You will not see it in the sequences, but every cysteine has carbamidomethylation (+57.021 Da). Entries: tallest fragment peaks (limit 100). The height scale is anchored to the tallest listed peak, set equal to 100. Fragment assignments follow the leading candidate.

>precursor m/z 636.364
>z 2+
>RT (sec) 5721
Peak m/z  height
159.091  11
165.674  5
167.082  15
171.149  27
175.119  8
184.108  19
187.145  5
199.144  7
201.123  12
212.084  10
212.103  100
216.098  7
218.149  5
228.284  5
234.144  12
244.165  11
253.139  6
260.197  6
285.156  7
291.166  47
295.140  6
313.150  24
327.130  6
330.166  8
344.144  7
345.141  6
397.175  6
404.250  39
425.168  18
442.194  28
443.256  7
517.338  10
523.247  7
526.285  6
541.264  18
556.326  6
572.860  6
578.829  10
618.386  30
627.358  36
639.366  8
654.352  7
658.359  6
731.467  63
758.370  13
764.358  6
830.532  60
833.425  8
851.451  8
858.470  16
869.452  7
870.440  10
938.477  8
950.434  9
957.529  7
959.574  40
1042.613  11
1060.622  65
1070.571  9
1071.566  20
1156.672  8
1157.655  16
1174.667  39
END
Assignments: 234.144 is y2 +SK | 291.166 is y3 +G | 404.250 is y4 +I | 517.338 is y5 +L | 618.386 is y6 +T | 731.467 is y7 +I | 830.532 is y8 +V | 959.574 is y9 +E | 1060.622 is y10 +T | 1174.667 is y11 +N | 212.103 is b2 +PN | 313.150 is b3 +T | 442.194 is b4 +E | 541.264 is b5 +V | 654.352 is b6 +I | 1042.613 is y10-H2O | 578.829 is y11-H2O^2+ | 295.140 is b3-H2O | 425.168 is b4-NH3 | 523.247 is b5-H2O | 851.451 is b8-NH3 | 184.108 is a2 | 285.156 is a3 | 627.358 is prec-H2O^2+ | 216.098 is internal-NT | 327.130 is internal-NTE-H2O | 330.166 is internal-TEV | 345.141 is internal-NTE
Top hit: PNTEVITLIGSK
Probability: 99%
Modifications: none; Monoisotopic mass: 1270.7133 Da; Explained intensity: 69%; Bonds covered: 10 of 11; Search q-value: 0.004; From protein: LL-diaminopimelate aminotransferase (dapL, O66630); Position in protein: 92-103; Species: Aquifex aeolicus; Neutral mass: 1270.713 Da; Stretches of unproven order: S11-K12

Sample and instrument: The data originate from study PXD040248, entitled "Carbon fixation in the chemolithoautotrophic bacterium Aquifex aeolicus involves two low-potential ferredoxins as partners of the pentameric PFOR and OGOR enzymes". The biological source of the sample is Aquifex aeolicus. The peptides come from proteins digested with trypsin. Spectra from Q Exactive, fragmentation method HCD.